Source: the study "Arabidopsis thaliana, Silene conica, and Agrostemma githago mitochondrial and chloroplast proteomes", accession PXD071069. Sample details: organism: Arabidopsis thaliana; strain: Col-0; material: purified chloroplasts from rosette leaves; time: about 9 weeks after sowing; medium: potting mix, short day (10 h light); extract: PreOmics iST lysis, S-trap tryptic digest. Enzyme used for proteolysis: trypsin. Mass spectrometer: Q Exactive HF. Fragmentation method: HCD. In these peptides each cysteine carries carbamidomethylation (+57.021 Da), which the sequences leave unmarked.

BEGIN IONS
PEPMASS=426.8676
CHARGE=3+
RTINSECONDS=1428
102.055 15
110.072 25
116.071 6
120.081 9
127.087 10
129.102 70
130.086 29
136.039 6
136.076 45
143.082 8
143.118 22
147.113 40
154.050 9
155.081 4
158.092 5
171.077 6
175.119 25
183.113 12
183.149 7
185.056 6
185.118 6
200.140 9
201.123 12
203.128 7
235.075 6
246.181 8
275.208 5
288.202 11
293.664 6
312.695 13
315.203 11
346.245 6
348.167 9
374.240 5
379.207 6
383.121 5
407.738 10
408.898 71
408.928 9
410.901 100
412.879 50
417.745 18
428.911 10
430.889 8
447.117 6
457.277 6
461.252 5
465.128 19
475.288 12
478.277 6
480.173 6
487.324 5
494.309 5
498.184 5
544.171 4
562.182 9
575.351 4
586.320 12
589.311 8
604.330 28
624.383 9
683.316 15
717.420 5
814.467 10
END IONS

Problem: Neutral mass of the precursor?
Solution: 1277.581 Da [(m/z − 1.00728) × 3].

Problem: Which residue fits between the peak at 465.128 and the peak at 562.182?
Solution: With a residue mass of 97.053, proline (P) matches the gap of 97.054.

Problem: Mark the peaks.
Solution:
147.113,y1
275.208,y2
346.245,y3
475.288,y4
604.330,y5
717.420,y6
814.467,y7
407.738,y7^2
235.075,b2
465.128,b4
562.182,b5
129.102,y1-H2O
130.086,y1-NH3
457.277,y4-H2O
586.320,y5-H2O
293.664,y5-H2O^2
171.077,b2-CH4SO
447.117,b4-H2O
498.184,b5-CH4SO
544.171,b5-H2O
102.055,imm E

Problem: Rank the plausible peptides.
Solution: SM[+15.9949]DDPLEEAKK, 0.99

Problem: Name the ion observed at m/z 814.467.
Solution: Ion: y7. m/z: 814.467. Corresponds to the last 7 residues (PLEEAKK), charge 1+.